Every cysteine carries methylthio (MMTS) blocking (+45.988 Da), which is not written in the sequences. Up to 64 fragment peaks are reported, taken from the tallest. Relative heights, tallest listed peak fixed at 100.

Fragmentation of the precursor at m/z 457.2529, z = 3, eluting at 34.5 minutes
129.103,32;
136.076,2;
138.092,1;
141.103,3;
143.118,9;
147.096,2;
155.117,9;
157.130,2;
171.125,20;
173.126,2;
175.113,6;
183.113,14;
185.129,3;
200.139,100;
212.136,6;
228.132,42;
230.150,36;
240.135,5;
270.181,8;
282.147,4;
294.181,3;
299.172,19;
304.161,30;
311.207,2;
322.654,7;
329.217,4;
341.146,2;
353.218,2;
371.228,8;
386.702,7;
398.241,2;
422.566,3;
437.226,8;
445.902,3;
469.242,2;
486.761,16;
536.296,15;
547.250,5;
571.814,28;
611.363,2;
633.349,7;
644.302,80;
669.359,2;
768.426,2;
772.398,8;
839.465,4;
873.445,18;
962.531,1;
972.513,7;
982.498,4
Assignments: a2 200.14, y6 644.30, b2 228.13, int(TK) 230.15, y2 304.16, y11^2+ 571.81, b3 299.17, y8 873.45, y9^2+ 486.76, y10^2+ 536.30, int(AVV) 270.18, int(AVVT) 371.23, y7 772.40, y8^2+ 437.23, y6^2+ 322.65, y7^2+ 386.70, y9 972.51, y5 547.25, b3-NH3 282.15, int(VTK) 329.22, int(LA) 185.13, int(VTK-H2O) 311.21, int(PGAD) 341.15, b4 398.24
Assignment: NLAVVTKPGADQ[Deamidated]R
Confidence in the match: 99%
PTMs: deamidation on Q12
Formula: C58H100N18O20
Monoisotopic mass: 1368.7361 Da
Error: +0.5 ppm
Share of listed intensity explained: 76%

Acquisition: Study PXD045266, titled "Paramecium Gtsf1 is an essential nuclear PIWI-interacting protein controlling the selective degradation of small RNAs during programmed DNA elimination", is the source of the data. The biological source of the sample is Paramecium triaurelia. Experimental condition: strain: 51; material: whole cells; time: about 1.5 h before onset of autogamy; extract: anti-FLAG immunoprecipitation. Enzyme used for proteolysis: trypsin. Spectra from LTQ Orbitrap Elite.